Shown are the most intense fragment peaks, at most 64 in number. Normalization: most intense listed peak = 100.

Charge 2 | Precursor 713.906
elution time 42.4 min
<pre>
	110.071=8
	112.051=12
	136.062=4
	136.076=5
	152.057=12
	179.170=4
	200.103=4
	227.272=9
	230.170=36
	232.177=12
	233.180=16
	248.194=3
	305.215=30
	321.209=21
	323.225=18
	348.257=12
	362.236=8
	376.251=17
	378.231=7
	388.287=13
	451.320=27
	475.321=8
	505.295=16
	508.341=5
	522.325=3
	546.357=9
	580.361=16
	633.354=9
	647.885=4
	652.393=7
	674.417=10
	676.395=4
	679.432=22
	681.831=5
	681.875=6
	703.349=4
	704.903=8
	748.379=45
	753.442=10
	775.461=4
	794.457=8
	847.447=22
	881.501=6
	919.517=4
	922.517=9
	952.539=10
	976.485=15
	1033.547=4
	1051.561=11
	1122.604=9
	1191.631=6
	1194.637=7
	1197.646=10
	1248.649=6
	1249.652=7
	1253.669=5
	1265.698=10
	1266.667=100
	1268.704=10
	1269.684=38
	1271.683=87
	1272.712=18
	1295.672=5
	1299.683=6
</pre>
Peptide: [+304.2071]-AEQDVEK[+304.2071]
Confidence in the match: 99%
PTMs: a TMTpro tag on the N-terminus and a TMTpro tag on K7 | Calculated mass: 1425.7961 Da | Share of listed intensity explained: 30% | Backbone bonds with an ion: 6 of 6 | Source protein: Large ribosomal subunit protein eL13 (RPL13, P26373) | Species: Homo sapiens | Observed mass: 1425.797 Da | Residues whose order the peaks leave open: none
Ion assignments:
m/z 451.320: y1
m/z 580.361: y2
m/z 679.432: y3
m/z 794.457: y4
m/z 922.517: y5
m/z 1051.561: y6
m/z 376.251: b1
m/z 505.295: b2
m/z 633.354: b3
m/z 748.379: b4
m/z 847.447: b5
m/z 976.485: b6
m/z 1033.547: y6-H2O
m/z 348.257: a1
m/z 704.903: prec-H2O²⁺
m/z 305.215: whole tag

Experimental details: The biological source of the sample is Homo sapiens. Experimental condition: strain: SK-MEL-2; material: melanoma cells. Digestion of the proteins employed trypsin. MS/MS on Orbitrap Exploris 480, fragmentation by HCD.